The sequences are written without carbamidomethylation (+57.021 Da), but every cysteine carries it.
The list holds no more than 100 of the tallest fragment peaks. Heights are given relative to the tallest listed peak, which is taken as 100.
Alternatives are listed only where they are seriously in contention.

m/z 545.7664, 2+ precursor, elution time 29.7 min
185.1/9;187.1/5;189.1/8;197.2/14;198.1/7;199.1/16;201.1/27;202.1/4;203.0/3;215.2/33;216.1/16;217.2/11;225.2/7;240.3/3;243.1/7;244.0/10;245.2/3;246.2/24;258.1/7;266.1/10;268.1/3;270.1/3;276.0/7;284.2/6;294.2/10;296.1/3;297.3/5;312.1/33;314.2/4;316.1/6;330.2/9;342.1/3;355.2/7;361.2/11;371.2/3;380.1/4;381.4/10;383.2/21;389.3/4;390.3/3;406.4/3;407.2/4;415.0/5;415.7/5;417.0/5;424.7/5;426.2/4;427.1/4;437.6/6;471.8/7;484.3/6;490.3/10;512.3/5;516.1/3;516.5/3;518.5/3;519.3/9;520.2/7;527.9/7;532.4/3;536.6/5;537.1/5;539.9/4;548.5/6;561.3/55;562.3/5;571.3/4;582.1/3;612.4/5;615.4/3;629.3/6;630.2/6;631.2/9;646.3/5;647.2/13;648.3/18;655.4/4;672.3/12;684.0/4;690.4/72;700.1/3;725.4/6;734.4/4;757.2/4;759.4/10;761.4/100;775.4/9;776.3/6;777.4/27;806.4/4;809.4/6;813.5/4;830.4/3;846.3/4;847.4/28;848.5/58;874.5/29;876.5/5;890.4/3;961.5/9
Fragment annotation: 761.4 -> y7; 690.4 -> y6; 561.3 -> y5; 312.1 -> b3-H2O; 874.5 -> y8; 246.2 -> y2; 383.2 -> b4-H2O; 199.1 -> b2-H2O; 672.3 -> y6-H2O; 217.2 -> b2; 361.2 -> y3; 490.3 -> y4; 381.4 -> y7++; 330.2 -> b3; 961.5 -> y9; 189.1 -> a2; 512.3 -> b5-H2O; 562.3 -> y5 M+1
Rank 1: ESLAEAEDVK
Estimated probability: 99%
Could also be: n/a
Theoretical neutral mass: 1089.5190 Da
Bond coverage: 8 of 9
Organism: Mus musculus
Precursor neutral mass: 1089.518 Da

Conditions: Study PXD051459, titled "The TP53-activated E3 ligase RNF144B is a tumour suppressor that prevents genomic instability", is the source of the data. The material is from Mus musculus. The study asks which proteins the TP53 target E3 ubiquitin ligase RNF144B controls during suppression of transformation. Oncogene-expressing (E1A and HRas G12V) mouse embryonic fibroblasts carrying a control shRNA against Renilla luciferase or an shRNA against Rnf144b were compared by label-free steady-state proteomics in three biological replicates each. The digest was prepared with trypsin. Spectra from Orbitrap Eclipse, fragmentation method HCD. Low-resolution MS/MS; allow 0.5 m/z on fragment masses.